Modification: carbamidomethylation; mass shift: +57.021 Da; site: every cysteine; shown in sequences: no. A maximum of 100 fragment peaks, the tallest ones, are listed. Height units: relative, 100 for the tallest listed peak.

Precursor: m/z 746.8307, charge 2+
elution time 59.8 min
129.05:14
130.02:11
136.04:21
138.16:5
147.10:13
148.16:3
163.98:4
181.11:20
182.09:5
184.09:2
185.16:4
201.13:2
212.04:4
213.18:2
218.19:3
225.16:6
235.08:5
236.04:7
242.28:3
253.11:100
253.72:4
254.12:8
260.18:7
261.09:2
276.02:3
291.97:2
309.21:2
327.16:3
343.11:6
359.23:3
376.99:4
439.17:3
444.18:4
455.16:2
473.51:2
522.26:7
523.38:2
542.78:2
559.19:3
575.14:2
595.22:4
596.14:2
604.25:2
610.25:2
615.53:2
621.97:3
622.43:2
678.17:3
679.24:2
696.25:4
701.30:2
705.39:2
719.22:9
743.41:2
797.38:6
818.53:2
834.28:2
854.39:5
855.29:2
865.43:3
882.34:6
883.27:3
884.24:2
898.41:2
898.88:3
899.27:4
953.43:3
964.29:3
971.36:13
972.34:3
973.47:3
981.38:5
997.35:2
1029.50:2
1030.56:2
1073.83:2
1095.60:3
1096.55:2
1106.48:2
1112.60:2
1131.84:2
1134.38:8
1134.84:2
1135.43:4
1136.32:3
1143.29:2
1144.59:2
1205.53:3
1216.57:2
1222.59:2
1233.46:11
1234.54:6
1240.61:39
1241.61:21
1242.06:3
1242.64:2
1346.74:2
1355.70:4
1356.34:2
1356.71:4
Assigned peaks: 129.05 y1-H2O; 136.04 Imm-Y; 147.10 y1; 225.16 a2; 235.08 b2-H2O; 253.11 b2; 260.18 y2; 359.23 y3; 522.26 y4; 523.38 y4 isotope; 595.22 b5; 596.14 b5 isotope; 696.25 b6; 797.38 y6; 898.41 y7; 971.36 b8; 972.34 b8 isotope; 1029.50 y8; 1134.38 b9; 1222.59 y10-H2O; 1233.46 b10; 1234.54 b10 isotope; 1240.61 y10; 1241.61 y10 isotope; 1355.70 y11
Sequence: HDPNMTCDYVIK
Confidence: 99%
Chemical formula: C63H97N17O21S2 | Calculated monoisotopic mass: 1491.6486 Da | Share of listed intensity explained: 55% | Backbone bonds with an ion: 9 of 11 | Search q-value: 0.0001 | Protein match: Leukemia inhibitory factor receptor (Lifr, P42703) | Location: 644-655 | Species: Mus musculus

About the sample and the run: Taxon: Mus musculus. Digested with trypsin. Expect fragment mass errors of up to 0.5 m/z.